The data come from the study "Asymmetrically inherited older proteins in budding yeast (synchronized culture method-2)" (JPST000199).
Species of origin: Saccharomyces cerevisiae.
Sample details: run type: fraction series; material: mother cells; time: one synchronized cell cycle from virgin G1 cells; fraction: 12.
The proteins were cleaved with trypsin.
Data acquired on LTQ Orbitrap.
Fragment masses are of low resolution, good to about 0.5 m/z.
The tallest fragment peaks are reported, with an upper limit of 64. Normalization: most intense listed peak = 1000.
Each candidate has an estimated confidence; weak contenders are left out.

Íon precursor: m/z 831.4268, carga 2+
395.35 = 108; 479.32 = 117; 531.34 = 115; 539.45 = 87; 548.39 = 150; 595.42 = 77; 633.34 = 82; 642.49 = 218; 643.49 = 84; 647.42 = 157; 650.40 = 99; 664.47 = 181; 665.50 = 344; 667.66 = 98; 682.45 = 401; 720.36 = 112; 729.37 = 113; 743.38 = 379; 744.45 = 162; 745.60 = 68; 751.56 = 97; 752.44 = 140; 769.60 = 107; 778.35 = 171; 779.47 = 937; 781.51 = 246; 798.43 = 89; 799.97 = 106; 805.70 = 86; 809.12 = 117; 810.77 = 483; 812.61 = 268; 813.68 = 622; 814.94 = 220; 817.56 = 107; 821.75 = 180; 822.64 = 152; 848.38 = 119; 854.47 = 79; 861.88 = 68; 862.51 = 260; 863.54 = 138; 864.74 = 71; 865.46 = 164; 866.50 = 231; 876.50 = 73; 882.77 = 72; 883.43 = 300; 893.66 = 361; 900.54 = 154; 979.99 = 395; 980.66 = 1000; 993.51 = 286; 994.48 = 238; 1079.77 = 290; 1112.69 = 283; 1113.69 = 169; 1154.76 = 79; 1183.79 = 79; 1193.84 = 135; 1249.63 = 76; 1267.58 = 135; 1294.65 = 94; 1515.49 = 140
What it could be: {"GFYTNVSNPSSILEK(+6.02)": "near certain, 99%"}
Modifications: a heavy SILAC label on K15
Molecular formula: C68[13C]6H114N18O25
Theoretical neutral mass: 1660.8404 Da
Mass error: -0.8 ppm
Backbone bonds with an ion: 9 of 14
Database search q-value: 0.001
Organism: Saccharomyces cerevisiae
Neutral mass: 1660.839 Da
Order not shown by the fragments: G1-Y3, P9-S10, L13-K15
Interpreted peaks: y_3 395.35, y_5 595.42, b_6-H2O or y_6-H2O 664.47, b_6-NH3 or y_6-NH3 665.50, b_6 or y_6 682.45, b_7-H2O 751.56, b_7-NH3 752.44, b_7 769.60, y_7 779.47, b_8-H2O 865.46, b_8-NH3 866.50, y_8-NH3 876.50, b_8 883.43, y_8 893.66, y_9 980.66, y_10 1079.77, b_11 1154.76, y_11 1193.84, b_12-H2O 1249.63, b_12 1267.58, y_12 1294.65